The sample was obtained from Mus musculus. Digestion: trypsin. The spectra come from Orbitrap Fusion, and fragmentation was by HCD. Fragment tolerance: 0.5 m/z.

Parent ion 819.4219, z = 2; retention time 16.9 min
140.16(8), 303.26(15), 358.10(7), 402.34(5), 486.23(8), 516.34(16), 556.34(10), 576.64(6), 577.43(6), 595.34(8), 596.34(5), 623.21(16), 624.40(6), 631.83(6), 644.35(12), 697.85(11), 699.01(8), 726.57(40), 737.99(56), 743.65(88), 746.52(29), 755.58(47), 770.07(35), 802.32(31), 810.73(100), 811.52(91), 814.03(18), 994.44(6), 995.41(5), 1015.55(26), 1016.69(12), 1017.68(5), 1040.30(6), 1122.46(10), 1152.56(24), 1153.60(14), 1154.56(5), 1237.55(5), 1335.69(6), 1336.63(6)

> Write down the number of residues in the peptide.
Its length is 14 residues.

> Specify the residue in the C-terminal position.
K, that is, lysine.

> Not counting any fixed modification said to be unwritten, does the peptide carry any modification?
Modifications to report: none.

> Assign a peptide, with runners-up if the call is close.
VSGNQHEELQNVRK 99%

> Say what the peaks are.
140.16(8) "unassigned", 303.26(15) "y2", 358.10(7) "b4", 402.34(5) "y3", 486.23(8) "b5", 516.34(16) "y4", 556.34(10) "unassigned", 576.64(6) "unassigned", 577.43(6) "unassigned", 595.34(8) "a6", 596.34(5) "unassigned", 623.21(16) "b6", 624.40(6) "b6 M+1", 631.83(6) "y10-H2O 2+", 644.35(12) "y5", 697.85(11) "y11 2+", 699.01(8) "unassigned", 726.57(40) "y12 2+", 737.99(56) "unassigned", 743.65(88) "unassigned", 746.52(29) "b13 2+", 755.58(47) "unassigned", 770.07(35) "y13 2+", 802.32(31) "unassigned", 810.73(100) "precursor-H2O 2+", 811.52(91) "unassigned", 814.03(18) "unassigned", 994.44(6) "b9", 995.41(5) "b9 M+1", 1015.55(26) "y8", 1016.69(12) "y8 M+1", 1017.68(5) "unassigned", 1040.30(6) "unassigned", 1122.46(10) "b10", 1152.56(24) "y9", 1153.60(14) "y9 M+1", 1154.56(5) "unassigned", 1237.55(5) "unassigned", 1335.69(6) "b12", 1336.63(6) "b12 M+1"

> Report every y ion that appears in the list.
y2, y3, y4, y5, y8, y9, y11, y12 and y13.

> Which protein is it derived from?
Atlastin-1 (Atl1, Q8BH66), residues 242 to 255.

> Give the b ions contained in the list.
b4, b5, b6, b9, b10, b12 and b13.